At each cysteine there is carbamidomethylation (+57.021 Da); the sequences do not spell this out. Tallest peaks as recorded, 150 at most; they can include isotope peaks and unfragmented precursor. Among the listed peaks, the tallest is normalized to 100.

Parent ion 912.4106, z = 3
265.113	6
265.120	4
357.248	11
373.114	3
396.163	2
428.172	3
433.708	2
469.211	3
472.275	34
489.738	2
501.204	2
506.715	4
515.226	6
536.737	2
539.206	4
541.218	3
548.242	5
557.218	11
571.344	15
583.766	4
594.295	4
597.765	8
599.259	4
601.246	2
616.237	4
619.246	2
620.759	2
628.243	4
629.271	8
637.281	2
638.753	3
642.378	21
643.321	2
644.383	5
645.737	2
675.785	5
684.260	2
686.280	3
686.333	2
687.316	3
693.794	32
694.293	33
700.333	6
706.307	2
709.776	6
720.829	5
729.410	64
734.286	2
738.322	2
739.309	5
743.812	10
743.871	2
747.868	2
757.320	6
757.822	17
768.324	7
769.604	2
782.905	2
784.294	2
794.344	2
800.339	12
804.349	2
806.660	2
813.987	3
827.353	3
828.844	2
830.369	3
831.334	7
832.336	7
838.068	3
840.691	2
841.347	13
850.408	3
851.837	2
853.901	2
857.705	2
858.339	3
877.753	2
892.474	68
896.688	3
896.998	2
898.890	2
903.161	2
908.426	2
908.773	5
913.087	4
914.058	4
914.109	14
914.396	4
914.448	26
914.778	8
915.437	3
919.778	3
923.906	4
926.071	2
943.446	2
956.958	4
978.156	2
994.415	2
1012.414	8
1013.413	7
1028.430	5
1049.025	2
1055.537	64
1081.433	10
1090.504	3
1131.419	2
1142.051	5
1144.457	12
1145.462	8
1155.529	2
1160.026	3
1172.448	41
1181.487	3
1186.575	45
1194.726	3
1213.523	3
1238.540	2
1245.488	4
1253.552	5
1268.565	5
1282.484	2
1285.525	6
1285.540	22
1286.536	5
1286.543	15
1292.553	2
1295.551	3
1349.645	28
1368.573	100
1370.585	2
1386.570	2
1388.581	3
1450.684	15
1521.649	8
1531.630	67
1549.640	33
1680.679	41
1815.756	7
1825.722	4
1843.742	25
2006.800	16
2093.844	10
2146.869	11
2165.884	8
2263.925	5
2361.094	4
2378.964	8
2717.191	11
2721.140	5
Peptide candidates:
- DGGPTEKDPDCITYMYYSAVDPIK (almost certain, 99%)
Precursor mass error: -1.6 ppm
Share of listed intensity explained: 68%
Bond coverage: 15 of 23
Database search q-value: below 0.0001
Neutral mass: 2734.210 Da
Peak identities:
357.248,y3
373.114,internal PDC
428.172,b5
472.275,y4
506.715,b10^2
539.206,b6-H2O
557.218,b6
571.344,y5
642.378,y6
693.794,b13^2
694.293,b13^2+i
729.410,y7
800.339,b8
832.336,b15-NH3^2
892.474,y8
994.415,b10-H2O
1012.414,b10
1013.413,b10+i
1055.537,y9
1144.457,a11
1145.462,a11+i
1172.448,b11
1186.575,y10
1285.540,b12
1286.536,b12+i
1286.543,b12+i
1349.645,y11
1368.573,b13-H2O
1386.570,b13
1450.684,y12
1521.649,a14
1531.630,b14-H2O
1549.640,b14
1680.679,b15
1815.756,a16
1825.722,b16-H2O
1843.742,b16
2006.800,b17
2093.844,b18
2146.869,b19-H2O
2263.925,b20
2378.964,b21

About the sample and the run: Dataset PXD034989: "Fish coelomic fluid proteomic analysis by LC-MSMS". The digestion used trypsin. Measurements were performed with timsTOF Pro as the instrument.